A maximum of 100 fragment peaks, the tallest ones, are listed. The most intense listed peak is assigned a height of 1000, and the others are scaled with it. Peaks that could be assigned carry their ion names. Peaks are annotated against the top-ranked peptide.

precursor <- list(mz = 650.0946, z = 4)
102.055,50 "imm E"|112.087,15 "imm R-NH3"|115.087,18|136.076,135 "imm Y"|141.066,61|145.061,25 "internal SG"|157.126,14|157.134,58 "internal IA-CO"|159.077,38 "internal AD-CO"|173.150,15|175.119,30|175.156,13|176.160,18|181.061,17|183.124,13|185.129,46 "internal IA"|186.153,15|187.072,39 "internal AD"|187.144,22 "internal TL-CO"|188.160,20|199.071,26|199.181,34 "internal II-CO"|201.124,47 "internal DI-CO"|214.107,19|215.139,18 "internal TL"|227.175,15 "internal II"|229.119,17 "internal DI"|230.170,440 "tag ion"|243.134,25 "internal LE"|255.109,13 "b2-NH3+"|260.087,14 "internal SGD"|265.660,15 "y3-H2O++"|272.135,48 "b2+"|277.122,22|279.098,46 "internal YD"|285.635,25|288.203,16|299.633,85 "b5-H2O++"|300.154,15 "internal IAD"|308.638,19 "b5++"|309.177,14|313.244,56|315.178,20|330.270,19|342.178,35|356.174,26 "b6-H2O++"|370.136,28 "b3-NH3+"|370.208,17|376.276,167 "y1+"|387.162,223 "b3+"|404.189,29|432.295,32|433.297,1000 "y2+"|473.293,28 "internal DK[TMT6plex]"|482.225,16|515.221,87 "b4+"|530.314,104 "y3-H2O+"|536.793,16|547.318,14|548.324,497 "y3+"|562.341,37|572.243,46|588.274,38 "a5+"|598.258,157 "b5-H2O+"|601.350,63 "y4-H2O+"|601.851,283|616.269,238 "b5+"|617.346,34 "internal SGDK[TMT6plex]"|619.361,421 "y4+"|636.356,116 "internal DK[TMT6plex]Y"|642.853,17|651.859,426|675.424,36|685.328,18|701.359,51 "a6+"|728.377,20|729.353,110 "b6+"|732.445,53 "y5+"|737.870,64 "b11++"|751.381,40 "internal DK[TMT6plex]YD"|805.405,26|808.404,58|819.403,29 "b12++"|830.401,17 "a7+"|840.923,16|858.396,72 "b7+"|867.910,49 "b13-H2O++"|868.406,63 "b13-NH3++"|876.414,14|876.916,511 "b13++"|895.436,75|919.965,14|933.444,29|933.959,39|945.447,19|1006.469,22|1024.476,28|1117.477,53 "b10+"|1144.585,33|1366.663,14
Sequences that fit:
* RDDQTLESGDK[TMT6plex]YDIIADGK[TMT6plex] (prob. 99%)
Mods: a TMT 6/10/11-plex tag on K11 and a TMT 6/10/11-plex tag on K19
Formula: C105[13C]8H183N27[15N]2O40
Monoisotopic mass: 2596.3386 Da
Share of listed intensity explained: 75%
Bond coverage: 15 of 18
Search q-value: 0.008
Protein match: Titin (Ttn, A2ASS6)
Species: Mus musculus
Order not shown by the fragments: R1-D2, S8-D10

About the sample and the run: Taxon: Mus musculus. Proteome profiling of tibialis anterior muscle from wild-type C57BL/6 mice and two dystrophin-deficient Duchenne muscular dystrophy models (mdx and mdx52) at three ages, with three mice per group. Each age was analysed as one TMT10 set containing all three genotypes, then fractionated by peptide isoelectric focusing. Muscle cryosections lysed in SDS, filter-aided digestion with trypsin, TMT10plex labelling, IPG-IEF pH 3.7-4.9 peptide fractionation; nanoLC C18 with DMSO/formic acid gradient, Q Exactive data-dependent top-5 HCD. The sample: strain: C57BL/6 background; material: tibialis anterior muscle; health: mixed: healthy and Duchenne muscular dystrophy models; time: 80 weeks of age; multiplexed genotypes: wild type, mdx, mdx52 (3 mice each); fraction: IEF fraction 23. The protease here was trypsin. Mass spectrometer: Q Exactive. Fragmentation method: HCD.